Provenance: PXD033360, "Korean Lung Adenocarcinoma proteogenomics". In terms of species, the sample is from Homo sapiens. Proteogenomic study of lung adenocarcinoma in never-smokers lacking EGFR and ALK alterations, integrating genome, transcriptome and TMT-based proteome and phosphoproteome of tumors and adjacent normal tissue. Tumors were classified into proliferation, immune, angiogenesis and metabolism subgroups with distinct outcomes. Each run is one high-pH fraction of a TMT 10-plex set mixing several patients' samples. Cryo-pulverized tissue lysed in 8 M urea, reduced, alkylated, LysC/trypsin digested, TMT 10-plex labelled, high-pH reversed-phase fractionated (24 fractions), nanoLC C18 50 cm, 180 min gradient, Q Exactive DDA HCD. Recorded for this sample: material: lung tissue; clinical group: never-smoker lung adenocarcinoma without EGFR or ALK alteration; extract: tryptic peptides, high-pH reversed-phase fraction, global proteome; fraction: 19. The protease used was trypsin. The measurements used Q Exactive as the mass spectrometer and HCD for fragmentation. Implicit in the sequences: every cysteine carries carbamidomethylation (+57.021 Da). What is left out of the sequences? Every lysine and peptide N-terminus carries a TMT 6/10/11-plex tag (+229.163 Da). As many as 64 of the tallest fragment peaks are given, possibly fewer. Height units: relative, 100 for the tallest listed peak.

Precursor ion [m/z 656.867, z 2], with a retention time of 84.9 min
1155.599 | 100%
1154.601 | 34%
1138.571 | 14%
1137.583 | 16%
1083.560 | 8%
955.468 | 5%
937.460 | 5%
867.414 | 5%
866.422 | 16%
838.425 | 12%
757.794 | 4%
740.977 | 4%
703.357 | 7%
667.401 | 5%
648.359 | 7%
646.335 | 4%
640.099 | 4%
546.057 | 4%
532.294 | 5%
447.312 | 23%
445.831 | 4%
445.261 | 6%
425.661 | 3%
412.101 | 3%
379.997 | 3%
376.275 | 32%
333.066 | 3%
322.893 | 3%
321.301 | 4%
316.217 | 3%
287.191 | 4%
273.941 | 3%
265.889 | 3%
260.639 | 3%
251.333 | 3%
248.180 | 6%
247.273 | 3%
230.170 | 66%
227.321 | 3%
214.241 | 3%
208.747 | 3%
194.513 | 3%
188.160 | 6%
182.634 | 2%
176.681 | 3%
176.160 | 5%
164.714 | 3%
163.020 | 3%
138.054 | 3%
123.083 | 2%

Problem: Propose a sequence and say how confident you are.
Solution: GGTSNGYAK
Probability correct: 0.99

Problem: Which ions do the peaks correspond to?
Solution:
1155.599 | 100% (?)
1154.601 | 34% (?)
1138.571 | 14% (?)
1137.583 | 16% (?)
1083.560 | 8% (?)
955.468 | 5% (?)
937.460 | 5% (b8)
867.414 | 5% (?)
866.422 | 16% (b7)
838.425 | 12% (a7)
757.794 | 4% (?)
740.977 | 4% (?)
703.357 | 7% (b6)
667.401 | 5% (y4)
648.359 | 7% (parent-NH3 2+)
646.335 | 4% (b5)
640.099 | 4% (?)
546.057 | 4% (?)
532.294 | 5% (b4)
447.312 | 23% (y2)
445.831 | 4% (?)
445.261 | 6% (b3)
425.661 | 3% (?)
412.101 | 3% (?)
379.997 | 3% (?)
376.275 | 32% (y1)
333.066 | 3% (?)
322.893 | 3% (?)
321.301 | 4% (?)
316.217 | 3% (a2)
287.191 | 4% (b1)
273.941 | 3% (?)
265.889 | 3% (?)
260.639 | 3% (?)
251.333 | 3% (?)
248.180 | 6% (?)
247.273 | 3% (?)
230.170 | 66% (cleaved tag)
227.321 | 3% (?)
214.241 | 3% (?)
208.747 | 3% (?)
194.513 | 3% (?)
188.160 | 6% (?)
182.634 | 2% (?)
176.681 | 3% (?)
176.160 | 5% (?)
164.714 | 3% (?)
163.020 | 3% (?)
138.054 | 3% (?)
123.083 | 2% (?)

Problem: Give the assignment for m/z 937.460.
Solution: What appears at m/z 937.460 is b8, namely the first 8 residues (GGTSNGYA), charge 1+.

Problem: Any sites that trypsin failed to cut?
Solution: Zero missed sites.

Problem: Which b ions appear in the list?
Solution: b1, b3, b4, b5, b6, b7 and b8.

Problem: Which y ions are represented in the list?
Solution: y1, y2 and y4.